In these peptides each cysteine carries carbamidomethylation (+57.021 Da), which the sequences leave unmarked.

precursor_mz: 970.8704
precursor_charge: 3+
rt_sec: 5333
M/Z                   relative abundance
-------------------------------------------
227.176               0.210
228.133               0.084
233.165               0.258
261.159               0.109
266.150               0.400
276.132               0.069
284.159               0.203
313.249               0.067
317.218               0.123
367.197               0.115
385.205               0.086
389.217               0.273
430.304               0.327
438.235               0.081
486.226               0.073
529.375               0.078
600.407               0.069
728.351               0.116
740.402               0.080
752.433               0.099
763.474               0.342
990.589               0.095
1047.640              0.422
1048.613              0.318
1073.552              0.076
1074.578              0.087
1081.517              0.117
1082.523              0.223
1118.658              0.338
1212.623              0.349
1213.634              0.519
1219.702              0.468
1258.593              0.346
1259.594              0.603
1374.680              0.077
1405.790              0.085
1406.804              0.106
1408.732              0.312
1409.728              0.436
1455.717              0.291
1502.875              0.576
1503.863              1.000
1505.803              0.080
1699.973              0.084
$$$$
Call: IFQMHANKEIPVPSVTAGNIYAVIGLK
Confidence: confident
Molecular formula: C134H216N34O36S | Precursor error: +1.9 ppm | Explained intensity: 65% | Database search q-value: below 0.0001
Fragment annotation:
317.218  y3
430.304  y4
529.375  y5
600.407  y6
763.474  y7
990.589  y9
1047.640  y10
1118.658  y11
1219.702  y12
1405.790  y14
1502.875  y15
261.159  b2
389.217  b3
728.351  b6
1212.623  b10
1408.732  b12
1505.803  b13
1074.578  b20++
1081.517  b9-H2O
1082.523  b9-NH3
233.165  a2
228.133  internal NI
266.150  internal VPS-H2O
276.132  internal FQ
284.159  internal VPS
1213.634  b10 13C
1406.804  y14 13C
1409.728  b12 13C

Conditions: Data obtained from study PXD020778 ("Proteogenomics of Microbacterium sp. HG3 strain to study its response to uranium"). Organism: Microbacterium sp. Sample details: strain: HG3. The enzyme used for digestion was trypsin. Measurements were performed with Q Exactive HF as the instrument.